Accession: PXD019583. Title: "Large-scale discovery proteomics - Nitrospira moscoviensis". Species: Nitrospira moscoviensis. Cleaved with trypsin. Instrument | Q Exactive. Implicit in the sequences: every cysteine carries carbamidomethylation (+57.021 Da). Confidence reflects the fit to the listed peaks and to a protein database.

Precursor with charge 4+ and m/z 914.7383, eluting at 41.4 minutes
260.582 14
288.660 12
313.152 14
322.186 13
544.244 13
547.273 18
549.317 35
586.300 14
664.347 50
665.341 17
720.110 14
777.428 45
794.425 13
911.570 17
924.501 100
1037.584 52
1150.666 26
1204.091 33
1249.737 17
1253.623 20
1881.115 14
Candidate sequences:
* LRVGLTGLTVAEYFRDEENQDVLLFIDNIFR - 90%
PTMs: none
Elemental formula: C166H259N43O50
Calculated monoisotopic mass: 3654.9046 Da
Mass error: +5.3 ppm
Species: Nitrospira moscoviensis
Order not shown by the fragments: L1-T9, V10-D21, N28-I29, F30-R31
Ion assignments: 322.186: y2; 549.317: y4; 664.347: y5; 777.428: y6; 911.570: b9; 924.501: y7; 1037.584: y8; 1150.666: y9; 1204.091: b21++; 1249.737: y10; 1253.623: b22++